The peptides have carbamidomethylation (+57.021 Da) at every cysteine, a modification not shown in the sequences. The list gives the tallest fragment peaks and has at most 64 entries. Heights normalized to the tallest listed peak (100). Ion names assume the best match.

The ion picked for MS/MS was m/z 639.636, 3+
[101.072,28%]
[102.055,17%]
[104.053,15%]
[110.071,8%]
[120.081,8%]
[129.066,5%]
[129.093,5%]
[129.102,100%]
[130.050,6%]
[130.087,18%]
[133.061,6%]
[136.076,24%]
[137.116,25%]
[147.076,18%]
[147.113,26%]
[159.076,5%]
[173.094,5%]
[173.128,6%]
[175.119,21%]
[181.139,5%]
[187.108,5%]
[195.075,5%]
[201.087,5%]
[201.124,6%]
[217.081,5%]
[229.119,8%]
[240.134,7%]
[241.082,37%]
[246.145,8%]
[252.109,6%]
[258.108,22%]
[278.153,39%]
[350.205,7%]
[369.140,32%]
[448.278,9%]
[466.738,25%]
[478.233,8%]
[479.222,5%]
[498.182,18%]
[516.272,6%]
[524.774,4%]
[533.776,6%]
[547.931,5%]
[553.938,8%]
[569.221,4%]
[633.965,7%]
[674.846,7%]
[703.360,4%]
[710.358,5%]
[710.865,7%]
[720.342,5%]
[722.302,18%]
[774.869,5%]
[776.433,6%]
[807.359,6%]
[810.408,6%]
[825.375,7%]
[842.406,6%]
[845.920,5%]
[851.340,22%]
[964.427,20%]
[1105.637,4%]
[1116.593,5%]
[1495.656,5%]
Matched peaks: immonium Q 101.072, immonium E 102.055, immonium M 104.053, y1-H2O 129.102, y1-NH3 130.087, y1 147.113, b2 241.082, y2 278.153, b3 369.140, y4 478.233, b4 498.182, b9-H2O²⁺ 524.774, b9²⁺ 533.776, b5 569.221, precursor-NH3³⁺ 633.965, y11²⁺ 674.846, y12²⁺ 710.358, y12²⁺ iso1 710.865, b12²⁺ 720.342, y6 722.302, b7-H2O 807.359, b7 825.375, y7 851.340, y8 964.427
Proposed peptide: (-17.03)-QEQEAKQKLEEDAEMK - very strong, 99%
Mods: cyclisation to pyroglutamate on the N-terminus
Chemical formula: C79H129N21O32S
Theoretical neutral mass: 1915.8833 Da
Intensity explained: 58%
Order not shown by the fragments: Q1-E2, K6-Q7, E11-D12, A13-E14

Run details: Sample origin: Homo sapiens. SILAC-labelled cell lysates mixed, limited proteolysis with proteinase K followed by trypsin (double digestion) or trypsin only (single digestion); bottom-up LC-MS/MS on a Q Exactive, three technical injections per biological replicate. Sample conditions: strain: MCF-7; material: cell lysate; method: SILAC, Q Exactive; silac pair: MCF-7 vs MCF-7 control. For digestion, trypsin was used. Precursors were fragmented using HCD.